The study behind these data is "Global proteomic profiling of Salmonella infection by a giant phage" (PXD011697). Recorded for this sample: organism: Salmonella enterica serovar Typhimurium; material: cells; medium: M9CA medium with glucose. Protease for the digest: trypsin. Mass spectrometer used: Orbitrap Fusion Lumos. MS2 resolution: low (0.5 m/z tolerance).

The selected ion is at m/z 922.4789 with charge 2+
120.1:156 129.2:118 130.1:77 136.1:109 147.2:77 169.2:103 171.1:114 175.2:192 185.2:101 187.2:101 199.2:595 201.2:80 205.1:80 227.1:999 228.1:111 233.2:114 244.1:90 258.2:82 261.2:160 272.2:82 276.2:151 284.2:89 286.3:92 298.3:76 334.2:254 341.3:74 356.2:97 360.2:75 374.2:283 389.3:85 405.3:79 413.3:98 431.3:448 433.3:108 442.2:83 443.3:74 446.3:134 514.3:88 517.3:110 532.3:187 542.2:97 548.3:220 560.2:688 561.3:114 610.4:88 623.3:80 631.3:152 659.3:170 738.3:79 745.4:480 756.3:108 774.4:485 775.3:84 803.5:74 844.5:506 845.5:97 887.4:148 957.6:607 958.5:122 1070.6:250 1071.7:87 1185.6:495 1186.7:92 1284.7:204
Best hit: [+26.0157]-AEFGEVDILVNNAGITR
Estimated probability: 85%
Modified residues: an acetaldehyde adduct on the N-terminus
Calculated mass: 1842.9476 Da
Mass error: -2.3 ppm
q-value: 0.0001
Precursor neutral mass: 1842.943 Da
Peak assignments: 120.1 = imm. F; 175.2 = y1; 199.2 = a2; 227.1 = b2; 258.2 = y2-H2O; 276.2 = y2; 356.2 = b3-H2O; 374.2 = b3; 389.3 = y3; 431.3 = b4; 446.3 = y4; 517.3 = y5; 532.3 = a5; 542.2 = b5-H2O; 560.2 = b5; 561.3 = b5 iso1; 631.3 = y6; 659.3 = b6; 745.4 = y7; 756.3 = b7-H2O; 774.4 = b7; 775.3 = b7 iso1; 844.5 = y8; 845.5 = y8 iso1; 887.4 = b8; 957.6 = y9; 958.5 = y9 iso1; 1070.6 = y10; 1071.7 = y10 iso1; 1185.6 = y11; 1186.7 = y11 iso1; 1284.7 = y12